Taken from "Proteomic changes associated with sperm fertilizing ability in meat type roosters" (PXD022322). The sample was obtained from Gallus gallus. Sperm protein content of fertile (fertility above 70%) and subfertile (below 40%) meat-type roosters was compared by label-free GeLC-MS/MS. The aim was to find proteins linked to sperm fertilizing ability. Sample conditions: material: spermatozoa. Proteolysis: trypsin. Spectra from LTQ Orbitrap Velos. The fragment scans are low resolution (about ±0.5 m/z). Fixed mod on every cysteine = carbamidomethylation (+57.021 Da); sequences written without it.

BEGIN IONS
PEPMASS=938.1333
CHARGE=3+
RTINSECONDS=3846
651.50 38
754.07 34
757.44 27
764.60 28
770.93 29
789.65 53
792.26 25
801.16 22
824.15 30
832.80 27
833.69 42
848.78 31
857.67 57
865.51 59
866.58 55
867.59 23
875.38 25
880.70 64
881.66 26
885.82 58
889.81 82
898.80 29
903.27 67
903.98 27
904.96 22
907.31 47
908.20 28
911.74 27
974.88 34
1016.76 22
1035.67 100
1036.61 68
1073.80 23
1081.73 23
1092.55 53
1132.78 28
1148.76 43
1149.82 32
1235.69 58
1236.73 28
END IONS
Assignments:
y6	651.50
y7 +L	764.60
y8 +T	865.51
y10 +VA	1035.67
y11 +I	1148.76
y12 +S	1235.69
b13^2	754.07
b14^2 +A	789.65
b15^2 +S	832.80
b18^2 +IVA	974.88
b20^2 +TL	1081.73
b15-18^2	824.15
b16^2 or b25^3	889.81
y10 13C	1036.61
y11 13C	1149.82
y12 13C	1236.73
Match: KPGM[+15.9949]TRDDLFNTNASIVATLTTACAK
Confidence: 90%
Modifications: oxidation on M4; Precursor error: -4.1 ppm; Matched intensity: 46%; Cleavages seen: 7 of 25; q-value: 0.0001; Protein match: Malate dehydrogenase (MDH2, E1BVT3); Position in protein: 104-129; Species: Gallus gallus; Observed mass: 2811.378 Da; Order not shown by the fragments: K1-N13, V17-A18, T21-K26